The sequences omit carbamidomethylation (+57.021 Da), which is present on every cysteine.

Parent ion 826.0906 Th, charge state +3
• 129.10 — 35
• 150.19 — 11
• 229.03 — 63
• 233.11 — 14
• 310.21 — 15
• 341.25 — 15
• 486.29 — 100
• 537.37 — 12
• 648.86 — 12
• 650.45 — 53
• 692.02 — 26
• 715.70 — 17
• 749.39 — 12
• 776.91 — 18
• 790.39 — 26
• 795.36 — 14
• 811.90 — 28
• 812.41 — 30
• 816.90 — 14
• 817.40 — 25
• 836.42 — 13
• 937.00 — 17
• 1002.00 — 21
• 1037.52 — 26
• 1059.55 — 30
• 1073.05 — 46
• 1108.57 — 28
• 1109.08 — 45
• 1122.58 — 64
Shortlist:
  KTVCGVVSRRAAQLCGAGMAAVVD - 60%
  something unlisted - 40%
Explained peaks:
• 129.10 — 35 [?]
• 150.19 — 11 [?]
• 229.03 — 63 [?]
• 233.11 — 14 [y2]
• 310.21 — 15 [?]
• 341.25 — 15 [?]
• 486.29 — 100 [?]
• 537.37 — 12 [?]
• 648.86 — 12 [?]
• 650.45 — 53 [?]
• 692.02 — 26 [?]
• 715.70 — 17 [?]
• 749.39 — 12 [?]
• 776.91 — 18 [?]
• 790.39 — 26 [y9]
• 795.36 — 14 [?]
• 811.90 — 28 [?]
• 812.41 — 30 [?]
• 816.90 — 14 [?]
• 817.40 — 25 [?]
• 836.42 — 13 [?]
• 937.00 — 17 [?]
• 1002.00 — 21 [b19++]
• 1037.52 — 26 [b20++]
• 1059.55 — 30 [?]
• 1073.05 — 46 [b21++]
• 1108.57 — 28 [?]
• 1109.08 — 45 [?]
• 1122.58 — 64 [b22++]

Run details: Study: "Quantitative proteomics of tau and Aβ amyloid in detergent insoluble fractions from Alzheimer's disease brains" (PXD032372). The sample was obtained from Homo sapiens. Proteolysis: Lys-N. Data were collected with HCD fragmentation on Orbitrap Eclipse.